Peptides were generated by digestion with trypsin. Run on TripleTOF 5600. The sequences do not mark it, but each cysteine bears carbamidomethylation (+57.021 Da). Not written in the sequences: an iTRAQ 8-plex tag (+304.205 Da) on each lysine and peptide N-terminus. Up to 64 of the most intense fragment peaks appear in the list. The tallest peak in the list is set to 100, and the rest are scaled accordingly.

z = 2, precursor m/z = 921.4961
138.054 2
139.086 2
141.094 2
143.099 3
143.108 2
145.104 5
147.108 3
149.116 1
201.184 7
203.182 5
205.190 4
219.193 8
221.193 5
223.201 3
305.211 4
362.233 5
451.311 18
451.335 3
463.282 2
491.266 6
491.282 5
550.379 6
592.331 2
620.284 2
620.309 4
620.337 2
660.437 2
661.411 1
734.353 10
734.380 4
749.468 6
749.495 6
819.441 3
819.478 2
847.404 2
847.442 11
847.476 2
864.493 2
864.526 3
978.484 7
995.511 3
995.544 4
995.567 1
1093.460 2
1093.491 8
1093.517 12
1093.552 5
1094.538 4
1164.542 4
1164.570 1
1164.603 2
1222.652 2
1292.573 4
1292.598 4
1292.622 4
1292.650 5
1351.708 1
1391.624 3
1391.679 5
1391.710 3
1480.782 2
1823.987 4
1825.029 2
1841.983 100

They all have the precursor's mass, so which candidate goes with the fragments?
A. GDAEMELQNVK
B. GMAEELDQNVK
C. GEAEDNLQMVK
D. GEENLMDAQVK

GEENLMDAQVK, candidate D.

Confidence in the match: 0.99
Annotated peaks: y1 451.311 | y2 550.379 | y4 749.495 | y5 864.493 | y6 995.544 | y8 1222.652 | y9 1351.708 | y10 1480.782 | b1 362.233 | b2 491.282 | b3 620.309 | b4 734.353 | b5 847.442 | b6 978.484 | b7 1093.517 | b8 1164.542 | b9 1292.598 | b10 1391.679 | y3-17 661.411 | y5-17 847.476 | a2 463.282 | a3 592.331 | a5 819.441 | precursor 1841.983 | cleaved tag 305.211